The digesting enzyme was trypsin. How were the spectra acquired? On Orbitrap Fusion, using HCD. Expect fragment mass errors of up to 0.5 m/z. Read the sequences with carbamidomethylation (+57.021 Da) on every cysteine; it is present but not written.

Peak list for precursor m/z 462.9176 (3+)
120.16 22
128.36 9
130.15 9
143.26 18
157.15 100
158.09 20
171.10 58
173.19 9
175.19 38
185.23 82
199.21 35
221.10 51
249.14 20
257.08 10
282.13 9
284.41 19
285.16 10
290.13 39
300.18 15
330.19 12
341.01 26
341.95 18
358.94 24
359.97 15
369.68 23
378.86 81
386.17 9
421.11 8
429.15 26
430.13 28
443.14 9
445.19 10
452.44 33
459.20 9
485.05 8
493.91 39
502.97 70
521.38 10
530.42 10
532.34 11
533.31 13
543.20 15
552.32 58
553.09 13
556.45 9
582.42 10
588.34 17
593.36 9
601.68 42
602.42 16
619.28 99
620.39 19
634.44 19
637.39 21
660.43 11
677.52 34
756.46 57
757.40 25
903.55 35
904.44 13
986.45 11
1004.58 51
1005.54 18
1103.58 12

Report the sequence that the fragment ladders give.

The precursor's neutral mass is 1385.731 Da, given m/z 462.9176 and charge 3+.

Start at 19.018 (water plus a proton) and follow the y series from the C-terminus:
y1 175.19: +156.17 = R
y2 290.13: +114.94 = D
y4 532.34: +242.21 = tentatively E + L/I, or K/Q + N, order unknown
y5 619.28: +86.94 = S
y6 756.46: +137.18 = H
y7 903.55: +147.09 = F
y8 1004.58: +101.03 = T
y9 1103.58: +99.00 = V
End of the y ladder to MH+: 283.16 = tentatively P + W, order unknown

From a start of one proton (1.007), the b ions read from the N-terminal end:
b2 185.23: +184.22 = tentatively A + L/I, or P + S, order unknown
b3 284.41: +99.18 = V

These steps get as far as [184.22 Da]VVTFHS[242.21 Da]DR, leaving the gaps open.

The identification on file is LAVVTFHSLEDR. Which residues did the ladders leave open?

184.22 Da is LA, whose residues add up to 184.121.
242.21 Da is LE, whose residues add up to 242.127.
Peptide mass: 1385.730 Da (calculated).

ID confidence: 99%
Peak assignments: 120.16 immonium F, 157.15 y1-H2O or a2, 175.19 y1, 185.23 b2, 284.41 b3, 290.13 y2, 378.86 y6^2+, 452.44 y7^2+, 485.05 b9^2+, 502.97 y8^2+, 532.34 y4, 552.32 y9^2+, 601.68 y10^2+, 619.28 y5, 620.39 y5 isotope, 637.39 y11^2+, 756.46 y6, 757.40 y6 isotope, 903.55 y7, 904.44 y7 isotope, 1004.58 y8, 1005.54 y8 isotope, 1103.58 y9